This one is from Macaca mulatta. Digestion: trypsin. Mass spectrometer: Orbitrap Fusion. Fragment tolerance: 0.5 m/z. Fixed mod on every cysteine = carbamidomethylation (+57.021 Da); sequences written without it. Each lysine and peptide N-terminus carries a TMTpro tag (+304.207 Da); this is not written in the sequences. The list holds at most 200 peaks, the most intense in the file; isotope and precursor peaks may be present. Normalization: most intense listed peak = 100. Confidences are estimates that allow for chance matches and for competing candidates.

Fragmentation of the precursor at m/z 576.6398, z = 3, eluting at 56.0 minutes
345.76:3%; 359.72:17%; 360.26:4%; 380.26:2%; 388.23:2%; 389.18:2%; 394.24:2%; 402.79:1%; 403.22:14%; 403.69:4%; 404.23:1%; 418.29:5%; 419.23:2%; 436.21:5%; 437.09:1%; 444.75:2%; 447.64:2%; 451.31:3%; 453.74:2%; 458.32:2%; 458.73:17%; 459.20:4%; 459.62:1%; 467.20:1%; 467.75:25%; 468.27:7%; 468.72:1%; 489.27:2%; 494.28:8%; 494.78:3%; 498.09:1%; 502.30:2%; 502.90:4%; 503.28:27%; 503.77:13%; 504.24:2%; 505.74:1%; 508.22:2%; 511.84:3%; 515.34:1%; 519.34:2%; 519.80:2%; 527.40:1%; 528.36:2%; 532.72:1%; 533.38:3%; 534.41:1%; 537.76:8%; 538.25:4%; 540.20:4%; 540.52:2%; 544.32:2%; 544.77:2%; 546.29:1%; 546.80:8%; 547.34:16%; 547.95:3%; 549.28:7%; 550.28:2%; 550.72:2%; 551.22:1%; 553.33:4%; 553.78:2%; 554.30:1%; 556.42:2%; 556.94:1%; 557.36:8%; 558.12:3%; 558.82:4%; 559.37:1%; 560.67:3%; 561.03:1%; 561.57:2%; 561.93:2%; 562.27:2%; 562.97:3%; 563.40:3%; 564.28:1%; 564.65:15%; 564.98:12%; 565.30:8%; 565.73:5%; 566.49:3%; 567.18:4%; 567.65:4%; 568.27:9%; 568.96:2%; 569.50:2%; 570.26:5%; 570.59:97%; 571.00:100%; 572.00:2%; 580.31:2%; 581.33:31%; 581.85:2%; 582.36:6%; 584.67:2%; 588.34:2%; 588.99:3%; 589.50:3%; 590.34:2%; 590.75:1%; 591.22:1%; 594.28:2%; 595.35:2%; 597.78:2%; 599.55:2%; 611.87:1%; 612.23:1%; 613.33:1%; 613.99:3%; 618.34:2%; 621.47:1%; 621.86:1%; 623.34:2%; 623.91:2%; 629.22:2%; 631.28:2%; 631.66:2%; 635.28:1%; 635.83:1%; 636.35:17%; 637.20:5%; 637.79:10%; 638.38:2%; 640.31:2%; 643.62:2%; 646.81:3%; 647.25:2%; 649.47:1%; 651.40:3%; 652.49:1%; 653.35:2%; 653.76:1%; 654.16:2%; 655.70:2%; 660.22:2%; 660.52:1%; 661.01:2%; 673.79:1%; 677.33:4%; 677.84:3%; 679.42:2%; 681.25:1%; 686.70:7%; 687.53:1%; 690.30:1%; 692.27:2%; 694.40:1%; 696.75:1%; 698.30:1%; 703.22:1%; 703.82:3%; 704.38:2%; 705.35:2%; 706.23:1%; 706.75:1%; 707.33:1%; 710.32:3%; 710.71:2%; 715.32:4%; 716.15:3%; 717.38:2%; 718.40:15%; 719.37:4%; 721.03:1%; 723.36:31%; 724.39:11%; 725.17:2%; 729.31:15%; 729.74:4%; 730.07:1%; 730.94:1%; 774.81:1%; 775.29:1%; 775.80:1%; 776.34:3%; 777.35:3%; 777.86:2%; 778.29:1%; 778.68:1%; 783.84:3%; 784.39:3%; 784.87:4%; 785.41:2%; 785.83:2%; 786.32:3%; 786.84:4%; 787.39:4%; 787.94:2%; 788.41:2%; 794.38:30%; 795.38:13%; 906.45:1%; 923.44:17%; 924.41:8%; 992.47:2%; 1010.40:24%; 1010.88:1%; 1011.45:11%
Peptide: LYHSEASSINFR
Confidence: firm, 99%
PTMs: only the fixed ones; Chemical formula: C71[13C]7H119N19[15N]2O23; Backbone bonds with an ion: 9 of 11; Source protein: Alpha-1-antitrypsin (LOC701220, A0A5F8ANV5); Residues: 162-173; Neutral mass: 1726.898 Da; Order not shown by the fragments: N10-R12
Labelled peaks: 436.21 (y3), 549.28 (y4), 636.35 (y5), 723.36 (y6), 794.38 (y7), 923.44 (y8), 1010.40 (y9), 418.29 (b1), 581.33 (b2), 718.40 (b3), 359.72 (b3²⁺), 403.22 (b4²⁺), 467.75 (b5²⁺), 503.28 (b6²⁺), 546.80 (b7²⁺), 565.30 (y10-H2O²⁺), 494.28 (b6-H2O²⁺), 537.76 (b7-H2O²⁺), 637.79 (b9-H2O²⁺), 553.33 (a2), 571.00 (precursor-H2O³⁺), 419.23 (b1 isotope), 437.09 (y3 isotope), 550.28 (y4 isotope), 637.20 (y5 isotope), 719.37 (b3 isotope), 724.39 (y6 isotope), 795.38 (y7 isotope), 924.41 (y8 isotope)